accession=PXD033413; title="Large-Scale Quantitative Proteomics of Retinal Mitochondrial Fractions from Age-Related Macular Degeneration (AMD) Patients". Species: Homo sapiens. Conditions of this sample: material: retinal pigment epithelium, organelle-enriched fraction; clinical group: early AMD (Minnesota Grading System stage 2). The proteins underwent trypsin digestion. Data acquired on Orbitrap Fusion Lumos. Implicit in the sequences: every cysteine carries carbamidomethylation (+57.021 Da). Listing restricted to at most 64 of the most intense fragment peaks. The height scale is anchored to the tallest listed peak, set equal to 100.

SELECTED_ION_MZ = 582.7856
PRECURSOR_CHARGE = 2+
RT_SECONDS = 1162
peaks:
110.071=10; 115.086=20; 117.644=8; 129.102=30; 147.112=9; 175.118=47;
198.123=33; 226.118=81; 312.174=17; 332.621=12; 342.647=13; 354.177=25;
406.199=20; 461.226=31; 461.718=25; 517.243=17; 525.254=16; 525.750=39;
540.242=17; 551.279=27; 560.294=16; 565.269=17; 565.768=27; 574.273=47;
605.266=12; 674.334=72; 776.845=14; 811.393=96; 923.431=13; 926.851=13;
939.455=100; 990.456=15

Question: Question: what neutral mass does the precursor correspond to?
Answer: First m/z − 1.00728, then × 2: 1163.557 Da.

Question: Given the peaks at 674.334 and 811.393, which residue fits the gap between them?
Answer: The separation is 137.059, consistent with histidine (H) at residue mass 137.059.

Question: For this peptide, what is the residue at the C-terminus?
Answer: Arginine (R).

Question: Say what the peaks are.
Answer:
y1 +R: 175.118
y2 +H: 312.174
y4 +FT: 560.294
y5 +N: 674.334
y6 +H: 811.393
y6^2+: 406.199
y7 +Q: 939.455
b2 +PQ: 226.118
b3 +Q: 354.177
b8: 990.456
y7-H2O^2+: 461.226
y7-NH3^2+: 461.718
y8-H2O^2+: 525.254
y8-NH3^2+: 525.750
a2: 198.123
p-NH3^2+: 574.273
imm(H): 110.071

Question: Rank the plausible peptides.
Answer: PQQHNFTHR
Reliability: very strong, 99%

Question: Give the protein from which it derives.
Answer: Transducin beta-like protein 2 (TBL2, Q9Y4P3), residues 72 to 80.

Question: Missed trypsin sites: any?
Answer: The peptide contains none.

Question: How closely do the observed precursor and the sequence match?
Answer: From the calculated m/z, 582.7865, an error of -1.5 ppm follows.

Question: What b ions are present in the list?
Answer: b2, b3 and b8.